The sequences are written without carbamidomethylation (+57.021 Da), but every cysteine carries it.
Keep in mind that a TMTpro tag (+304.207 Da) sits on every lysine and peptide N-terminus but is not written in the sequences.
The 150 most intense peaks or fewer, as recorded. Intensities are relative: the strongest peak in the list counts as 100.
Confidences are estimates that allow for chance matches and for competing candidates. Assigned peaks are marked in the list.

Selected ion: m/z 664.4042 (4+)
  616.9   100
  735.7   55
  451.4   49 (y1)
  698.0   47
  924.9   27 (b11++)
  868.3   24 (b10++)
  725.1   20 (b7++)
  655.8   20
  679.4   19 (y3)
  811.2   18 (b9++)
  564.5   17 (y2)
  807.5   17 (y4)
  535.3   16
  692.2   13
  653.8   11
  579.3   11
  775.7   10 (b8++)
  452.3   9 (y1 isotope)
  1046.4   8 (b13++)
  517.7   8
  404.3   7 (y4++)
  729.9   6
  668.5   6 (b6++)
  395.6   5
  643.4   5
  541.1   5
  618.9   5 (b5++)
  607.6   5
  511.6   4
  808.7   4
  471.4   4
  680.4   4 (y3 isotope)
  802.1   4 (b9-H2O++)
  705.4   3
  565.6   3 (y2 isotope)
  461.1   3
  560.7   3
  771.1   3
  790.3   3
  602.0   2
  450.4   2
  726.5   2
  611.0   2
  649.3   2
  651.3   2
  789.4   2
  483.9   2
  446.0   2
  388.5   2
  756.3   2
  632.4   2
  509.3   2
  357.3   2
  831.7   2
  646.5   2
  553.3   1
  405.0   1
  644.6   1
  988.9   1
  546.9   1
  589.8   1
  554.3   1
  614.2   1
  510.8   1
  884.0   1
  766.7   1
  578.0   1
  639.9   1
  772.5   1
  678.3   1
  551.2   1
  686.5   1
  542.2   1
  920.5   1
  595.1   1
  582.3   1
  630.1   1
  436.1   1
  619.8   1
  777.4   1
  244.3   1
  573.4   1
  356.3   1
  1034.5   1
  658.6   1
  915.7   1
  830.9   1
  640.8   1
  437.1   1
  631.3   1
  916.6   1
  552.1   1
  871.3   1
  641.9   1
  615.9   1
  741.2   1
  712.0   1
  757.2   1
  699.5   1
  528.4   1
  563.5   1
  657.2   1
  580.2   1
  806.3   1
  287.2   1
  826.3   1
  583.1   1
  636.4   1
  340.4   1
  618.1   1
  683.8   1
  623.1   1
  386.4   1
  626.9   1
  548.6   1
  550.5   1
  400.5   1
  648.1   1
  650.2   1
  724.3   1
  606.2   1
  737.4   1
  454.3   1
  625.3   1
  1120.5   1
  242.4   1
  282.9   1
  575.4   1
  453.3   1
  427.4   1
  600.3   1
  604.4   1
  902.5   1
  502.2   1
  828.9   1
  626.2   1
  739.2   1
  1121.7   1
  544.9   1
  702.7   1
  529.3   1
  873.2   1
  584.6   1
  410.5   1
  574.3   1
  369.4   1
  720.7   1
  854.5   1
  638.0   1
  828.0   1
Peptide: KQELEVLTANIQDLK
ID confidence: confident, 99%
Other candidates: none found
Molecular formula: C100[13C]21H207N23[15N]6O35
Precursor error: +1.5 ppm
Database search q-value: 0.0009
Protein match: Kinetochore protein Spc25 (SPC25, Q9HBM1)
Protein's organism: Homo sapiens

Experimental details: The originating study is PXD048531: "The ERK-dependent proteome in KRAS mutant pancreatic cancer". Organism(s): Homo sapiens. Recorded for this sample: material: cultured cells; health: pancreatic ductal adenocarcinoma (KRAS mutant); extract: total peptides (global proteome); multiplexed conditions: SCH772984 1 uM vs vehicle (DMSO), 1 h and 24 h; fraction: 16. The proteins underwent trypsin digestion. Acquired on Orbitrap Fusion Lumos with CID. MS2 resolution: low (0.5 m/z tolerance).